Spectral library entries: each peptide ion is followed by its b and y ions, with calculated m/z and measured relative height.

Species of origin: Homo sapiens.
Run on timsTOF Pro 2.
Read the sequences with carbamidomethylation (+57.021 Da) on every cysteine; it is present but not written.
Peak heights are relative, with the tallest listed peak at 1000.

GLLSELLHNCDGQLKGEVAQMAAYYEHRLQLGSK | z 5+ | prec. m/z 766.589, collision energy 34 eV
[284.197,370] "b3"
[371.229,245] "b4"
[500.271,451] "b5"
[532.309,179] "y5"
[534.301,571] "y9^2+"
[613.356,424] "b6"
[615.833,467] "y10^2+"
[626.803,620] "b11^2+"
[645.393,60] "y6"
[697.365,755] "y11^2+"
[732.883,576] "y12^2+"
[768.402,467] "y13^2+"
[801.494,114] "y7"
[833.922,1000] "y14^2+"
[863.499,223] "b8"
[897.951,505] "y15^2+"
[932.965,647] "b17^2+"
[933.470,321] "y16^2+"
[938.553,554] "y8"
[977.541,402] "b9"
[982.499,473] "b18^2+"
[983.004,810] "y17^2+"
[1018.018,500] "b19^2+"
[1067.596,283] "y9"
[1076.036,565] "y19^2+"
[1082.047,408] "b20^2+"
[1140.084,337] "y20^2+"
[1218.604,245] "b23^2+"
[1230.659,554] "y10"
[1252.599,245] "b11"
[1260.655,332] "y22^2+"

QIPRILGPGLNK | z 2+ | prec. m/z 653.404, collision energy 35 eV
[242.150,562] "b2"
[261.156,403] "y2"
[339.203,364] "b3"
[374.240,258] "y3"
[431.261,230] "y4"
[495.304,343] "b4"
[528.314,590] "y5"
[585.336,424] "y6"
[608.388,293] "b5"
[698.420,106] "y7"
[721.472,424] "b6"
[778.493,548] "b7"
[811.504,152] "y8"
[875.546,318] "b8"
[932.568,1000] "b9"
[967.605,156] "y9"
[1045.652,339] "b10"
[1064.657,820] "y10"
[1159.695,318] "b11"
[1177.742,78] "y11"

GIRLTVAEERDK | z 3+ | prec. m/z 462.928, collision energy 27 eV
[262.140,579] "y2"
[327.214,428] "b3"
[374.185,380] "y6^2+"
[440.298,436] "b4"
[474.243,376] "y8^2+"
[541.346,564] "b5"
[547.283,575] "y4"
[563.322,511] "b10^2+"
[608.836,568] "y10^2+"
[620.836,451] "b11^2+"
[640.414,406] "b6"
[665.378,34] "y11^2+"
[676.326,778] "y5"
[711.451,304] "b7"
[747.363,1000] "y6"
[840.494,436] "b8"
[846.432,432] "y7"